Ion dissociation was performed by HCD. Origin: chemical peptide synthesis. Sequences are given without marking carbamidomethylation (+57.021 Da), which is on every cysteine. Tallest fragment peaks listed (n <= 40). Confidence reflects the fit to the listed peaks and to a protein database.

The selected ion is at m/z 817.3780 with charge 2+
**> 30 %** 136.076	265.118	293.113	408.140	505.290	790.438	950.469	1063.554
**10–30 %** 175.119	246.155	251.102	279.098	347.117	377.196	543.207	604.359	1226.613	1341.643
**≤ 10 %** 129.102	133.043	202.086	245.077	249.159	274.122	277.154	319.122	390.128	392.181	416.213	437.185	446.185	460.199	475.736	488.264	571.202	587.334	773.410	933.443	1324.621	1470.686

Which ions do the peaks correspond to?
immonium C(cam) at 133.043; immonium Y at 136.076; y1 at 175.119; internal ED at 245.077; y2 at 246.155; internal YL-28 at 249.159; internal DY-28 at 251.102; a2 at 265.118; internal LC at 274.122; internal YL at 277.154; internal DY at 279.098; b2 at 293.113; internal CW-28 at 319.122; internal CW at 347.117; y3 at 377.196; b3-18 at 390.128; internal DYL at 392.181; b3 at 408.140; internal YLC at 437.185; internal CWV at 446.185; internal LCW at 460.199; y7^2 at 475.736; y4-17 at 488.264; y4 at 505.290; a4 at 543.207; b4 at 571.202; y5-17 at 587.334; y5 at 604.359; y6-17 at 773.410; y6 at 790.438; y7-17 at 933.443; y7 at 950.469; y8 at 1063.554; y9 at 1226.613; y10-17 at 1324.621; y10 at 1341.643; y11 at 1470.686

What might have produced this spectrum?
YEDYLCWVKMAR
Confidence: very strong

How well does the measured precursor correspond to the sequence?
Since the calculated m/z is 817.3787, the error works out to -0.9 ppm.

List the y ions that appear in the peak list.
y1, y2, y3, y4, y5, y6, y7, y8, y9, y10 and y11.

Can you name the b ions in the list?
b2, b3 and b4.

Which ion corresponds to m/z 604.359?
It is y5 at m/z 604.359: the last 5 residues (VKMAR), charge 1+.